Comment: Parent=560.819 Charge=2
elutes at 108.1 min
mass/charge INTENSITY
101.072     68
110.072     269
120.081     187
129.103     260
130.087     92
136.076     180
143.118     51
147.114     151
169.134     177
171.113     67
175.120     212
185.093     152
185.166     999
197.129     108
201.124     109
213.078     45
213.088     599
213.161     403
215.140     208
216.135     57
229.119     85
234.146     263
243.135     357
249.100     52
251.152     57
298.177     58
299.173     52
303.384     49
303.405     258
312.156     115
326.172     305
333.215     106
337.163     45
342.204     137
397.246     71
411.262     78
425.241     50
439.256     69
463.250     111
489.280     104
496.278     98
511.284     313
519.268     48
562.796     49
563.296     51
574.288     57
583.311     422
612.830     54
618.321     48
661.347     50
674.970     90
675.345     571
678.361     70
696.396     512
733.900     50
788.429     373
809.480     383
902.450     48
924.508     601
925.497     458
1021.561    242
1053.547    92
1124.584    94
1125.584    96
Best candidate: VPDIISYVSK
Assignment confidence: near certain, 99%
Close rivals: none close
Modified residues: none; Elemental formula: C52H85N11O16; Intensity explained: 44%; Precursor neutral mass: 1119.623 Da; Order not shown by the fragments: none
Peak assignments:
- y1-H2O, 129.10
- y1-NH3, 130.09
- imm Y, 136.08
- y1, 147.11
- a2, 169.13
- b2, 197.13
- y2-H2O, 216.14
- y2, 234.15
- b3, 312.16
- internal PDI, 326.17
- y3, 333.22
- internal DII, 342.20
- a4, 397.25
- b4, 425.24
- internal PDII, 439.26
- y4, 496.28
- y9(2+), 511.28
- y5, 583.31
- y6, 696.40
- b7, 788.43
- y7, 809.48
- y8, 924.51
- y9, 1021.56

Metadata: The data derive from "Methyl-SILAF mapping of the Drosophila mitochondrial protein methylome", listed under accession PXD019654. The material is from Drosophila melanogaster. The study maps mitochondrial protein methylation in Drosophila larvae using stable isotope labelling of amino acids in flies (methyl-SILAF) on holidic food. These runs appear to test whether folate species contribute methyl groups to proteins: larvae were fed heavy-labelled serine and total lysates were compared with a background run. Cleaved with trypsin. Tandem mass spectra were obtained by HCD.